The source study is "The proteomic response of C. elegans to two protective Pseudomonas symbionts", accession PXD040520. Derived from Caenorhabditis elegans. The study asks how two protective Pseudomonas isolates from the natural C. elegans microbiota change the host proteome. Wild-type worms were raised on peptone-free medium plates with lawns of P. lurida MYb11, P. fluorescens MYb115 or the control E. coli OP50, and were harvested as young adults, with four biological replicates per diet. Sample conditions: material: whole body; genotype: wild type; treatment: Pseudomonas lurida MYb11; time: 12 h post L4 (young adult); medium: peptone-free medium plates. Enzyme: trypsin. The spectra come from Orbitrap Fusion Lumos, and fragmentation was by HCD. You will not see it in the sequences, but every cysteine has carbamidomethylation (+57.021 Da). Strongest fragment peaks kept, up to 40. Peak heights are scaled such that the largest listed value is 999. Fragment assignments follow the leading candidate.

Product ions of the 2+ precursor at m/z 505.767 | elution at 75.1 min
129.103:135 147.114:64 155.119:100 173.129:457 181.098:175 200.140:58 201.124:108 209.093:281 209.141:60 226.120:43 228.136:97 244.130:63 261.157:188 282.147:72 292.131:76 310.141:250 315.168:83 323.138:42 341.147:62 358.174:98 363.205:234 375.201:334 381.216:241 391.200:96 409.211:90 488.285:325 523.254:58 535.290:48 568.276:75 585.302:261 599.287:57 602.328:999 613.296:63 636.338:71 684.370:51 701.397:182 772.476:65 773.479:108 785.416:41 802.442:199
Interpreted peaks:
129.103	y(1)-H2O
147.114	y(1)
173.129	internal TV-CO
181.098	a(2)
200.140	internal NL-CO
201.124	internal TV
209.093	b(2)
228.136	internal NL
244.130	y(2)-NH3
261.157	y(2)
282.147	a(3)
292.131	b(3)-H2O
310.141	b(3)
315.168	internal TVN
358.174	y(3)-NH3
375.201	y(3)
381.216	a(4)
391.200	b(4)-H2O
409.211	b(4)
488.285	y(4)
523.254	b(5)
585.302	y(5)-NH3
602.328	y(5)
636.338	b(6)
684.370	y(6)-NH3
701.397	y(6)
785.416	y(7)-NH3
802.442	y(7)
Leading candidate: [Gln->pyro-Glu]-QPTVNLNNK
Estimated probability: 99%
Mods: cyclisation to pyroglutamate on the N-terminus
Calculated monoisotopic mass: 1009.5193 Da
Matched intensity: 84%
Bond coverage: 7 of 8
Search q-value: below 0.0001
Source protein: Small ribosomal subunit protein uS17 (rps-11, Q20206)
Residues: 12-20
Residues the ladder does not order: Q1-P2